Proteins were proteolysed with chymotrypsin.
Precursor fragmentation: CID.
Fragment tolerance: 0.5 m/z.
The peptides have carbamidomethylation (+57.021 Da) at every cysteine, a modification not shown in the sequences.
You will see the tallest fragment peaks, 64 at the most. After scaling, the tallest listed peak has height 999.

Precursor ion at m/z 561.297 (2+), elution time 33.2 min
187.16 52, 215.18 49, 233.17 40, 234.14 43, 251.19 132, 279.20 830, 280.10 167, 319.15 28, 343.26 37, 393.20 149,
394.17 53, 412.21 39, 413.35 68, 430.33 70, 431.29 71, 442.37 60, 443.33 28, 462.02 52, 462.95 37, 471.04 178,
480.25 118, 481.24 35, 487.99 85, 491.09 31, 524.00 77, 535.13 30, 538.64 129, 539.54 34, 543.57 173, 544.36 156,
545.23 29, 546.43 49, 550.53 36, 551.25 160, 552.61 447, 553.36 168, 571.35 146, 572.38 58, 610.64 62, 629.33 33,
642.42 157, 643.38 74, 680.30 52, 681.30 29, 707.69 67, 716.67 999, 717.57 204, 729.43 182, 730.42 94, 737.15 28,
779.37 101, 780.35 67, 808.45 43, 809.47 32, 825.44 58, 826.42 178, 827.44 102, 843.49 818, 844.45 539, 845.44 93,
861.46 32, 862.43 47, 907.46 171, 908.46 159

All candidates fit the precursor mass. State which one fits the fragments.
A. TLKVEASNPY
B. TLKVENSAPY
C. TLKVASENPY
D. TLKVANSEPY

Option: A; peptide: TLKVEASNPY. The counts of b and y ions that match are 15 for A, 11 for B, 11 for C and 9 for D.

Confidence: near certain, 99%
Peak assignments: 279.20 y2, 843.49 b8, 844.45 b8 iso1, 552.61 p-H2O++, 729.43 b7, 826.42 b8-NH3, 907.46 y8, 551.25 y5, 642.42 b6, 393.20 y3, 571.35 b5, 480.25 y4, 827.44 b8-NH3 iso1, 779.37 y7, 730.42 b7 iso1, 643.38 b6 iso1, 442.37 b4, 572.38 b5 iso1, 825.44 b8-H2O, 394.17 y3 iso1, 187.16 a2, 680.30 y6, 215.18 b2, 343.26 b3, 481.24 y4 iso1, 681.30 y6 iso1